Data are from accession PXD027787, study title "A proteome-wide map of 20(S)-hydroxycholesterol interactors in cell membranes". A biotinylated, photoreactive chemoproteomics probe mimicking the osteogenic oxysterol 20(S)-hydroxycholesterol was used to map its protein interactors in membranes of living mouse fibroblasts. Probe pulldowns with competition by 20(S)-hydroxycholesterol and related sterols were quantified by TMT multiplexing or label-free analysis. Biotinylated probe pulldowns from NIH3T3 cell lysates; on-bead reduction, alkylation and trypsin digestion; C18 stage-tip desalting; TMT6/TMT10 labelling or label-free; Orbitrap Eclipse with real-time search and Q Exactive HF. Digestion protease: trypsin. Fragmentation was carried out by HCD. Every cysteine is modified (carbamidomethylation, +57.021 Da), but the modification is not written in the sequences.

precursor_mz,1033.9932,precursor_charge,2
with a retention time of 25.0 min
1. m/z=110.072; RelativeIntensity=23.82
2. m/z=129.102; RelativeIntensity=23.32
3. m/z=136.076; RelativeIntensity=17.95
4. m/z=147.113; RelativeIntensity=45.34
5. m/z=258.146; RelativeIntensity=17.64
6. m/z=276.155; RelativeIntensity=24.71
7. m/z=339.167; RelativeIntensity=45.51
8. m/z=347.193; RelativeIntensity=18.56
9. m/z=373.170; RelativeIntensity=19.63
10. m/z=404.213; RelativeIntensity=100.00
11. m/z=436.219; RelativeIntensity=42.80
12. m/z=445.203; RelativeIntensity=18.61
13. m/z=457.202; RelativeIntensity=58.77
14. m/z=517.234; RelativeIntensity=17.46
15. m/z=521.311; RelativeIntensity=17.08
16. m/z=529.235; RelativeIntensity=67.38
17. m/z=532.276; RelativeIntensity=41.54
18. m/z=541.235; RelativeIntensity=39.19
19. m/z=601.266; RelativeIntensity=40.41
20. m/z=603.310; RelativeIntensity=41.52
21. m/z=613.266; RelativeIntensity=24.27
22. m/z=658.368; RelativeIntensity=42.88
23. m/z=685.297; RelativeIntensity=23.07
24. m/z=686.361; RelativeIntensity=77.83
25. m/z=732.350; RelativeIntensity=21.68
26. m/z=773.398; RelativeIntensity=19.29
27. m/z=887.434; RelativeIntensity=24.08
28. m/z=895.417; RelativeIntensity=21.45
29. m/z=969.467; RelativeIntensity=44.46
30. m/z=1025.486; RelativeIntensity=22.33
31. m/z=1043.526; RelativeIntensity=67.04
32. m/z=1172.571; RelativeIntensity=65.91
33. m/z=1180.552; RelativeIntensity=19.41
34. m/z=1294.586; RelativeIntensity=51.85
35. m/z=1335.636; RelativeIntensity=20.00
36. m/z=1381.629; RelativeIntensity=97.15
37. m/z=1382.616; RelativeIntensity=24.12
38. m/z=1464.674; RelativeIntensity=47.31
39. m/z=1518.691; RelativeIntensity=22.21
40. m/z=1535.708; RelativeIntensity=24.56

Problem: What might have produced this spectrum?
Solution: [Gln->pyro-Glu]-QVAGPLHSNGVEYEAQGAEK
Confidence in the match: very high

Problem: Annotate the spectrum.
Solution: imm H (110.072), y1-H2O (129.102), imm Y (136.076), y1 (147.113), y2-H2O (258.146), y2 (276.155), b4 (339.167), y3 (347.193), y4 (404.213), b5 (436.219), y5 (532.276), y6 (603.310), a7 (658.368), b7 (686.361), y7 (732.350), b8 (773.398), b9 (887.434), y8 (895.417), y19-H2O++ (969.467), parent-NH3++ (1025.486), b11 (1043.526), b12 (1172.571), y11 (1180.552), y12 (1294.586), b13 (1335.636), y13 (1381.629), b14 (1464.674), y14 (1518.691), b15 (1535.708)

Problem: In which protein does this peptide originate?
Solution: Sodium-coupled neutral amino acid transporter 4 (Slc38a4, Q8R1S9), residues 301 to 320.

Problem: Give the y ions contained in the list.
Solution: y1, y2, y3, y4, y5, y6, y7, y8, y11, y12, y13 and y14.

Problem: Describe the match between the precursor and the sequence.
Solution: A theoretical m/z of 1033.9925 puts the error at +0.7 ppm.

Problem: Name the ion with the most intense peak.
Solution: m/z 404.213, ion y4, the last 4 residues (GAEK), charge 1+.